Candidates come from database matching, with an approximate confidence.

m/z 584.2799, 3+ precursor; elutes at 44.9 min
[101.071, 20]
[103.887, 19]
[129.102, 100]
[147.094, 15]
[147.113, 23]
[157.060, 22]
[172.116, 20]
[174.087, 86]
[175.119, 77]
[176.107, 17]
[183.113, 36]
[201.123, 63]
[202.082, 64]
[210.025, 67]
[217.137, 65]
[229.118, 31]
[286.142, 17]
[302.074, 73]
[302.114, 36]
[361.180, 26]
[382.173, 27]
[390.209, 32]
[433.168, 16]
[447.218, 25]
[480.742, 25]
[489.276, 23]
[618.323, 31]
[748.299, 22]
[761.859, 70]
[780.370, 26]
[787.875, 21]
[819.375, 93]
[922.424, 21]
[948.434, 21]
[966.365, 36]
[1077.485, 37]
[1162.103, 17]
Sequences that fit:
1) LDGM(ox)IKEQSDEVQSR (near certain, 99%)
Molecular formula: C70H119N21O29S | Monoisotopic mass: 1749.8203 Da | Matched intensity: 37% | Bonds covered: 10 of 14 | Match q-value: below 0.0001 | Protein match: DUF1797 domain-containing protein (BSQ49_08725, A0A3Q8CDX0) | Residues: 13-27 | Neutral mass: 1749.818 Da | Order not shown by the fragments: I5-K6, Q8-D10, Q13-S14
Marked peaks: 101.071 [Q immonium], 175.119 [y1], 201.123 [a2], 229.118 [b2], 286.142 [b3], 390.209 [y3], 433.168 [b4], 489.276 [y4], 618.323 [y5], 761.859 [y13^2+], 819.375 [y14^2+], 948.434 [y8], 1077.485 [y9]

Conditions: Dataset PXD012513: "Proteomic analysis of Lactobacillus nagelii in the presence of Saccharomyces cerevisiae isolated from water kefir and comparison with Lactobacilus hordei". The sample: organism: Liquorilactobacillus hordei; strain: TMW 1.1822; material: whole culture cells; treatment: none (single culture); time: 10 hour; medium: water kefir medium. The digestion used trypsin. Fragmentation by HCD; spectra measured on Q Exactive HF.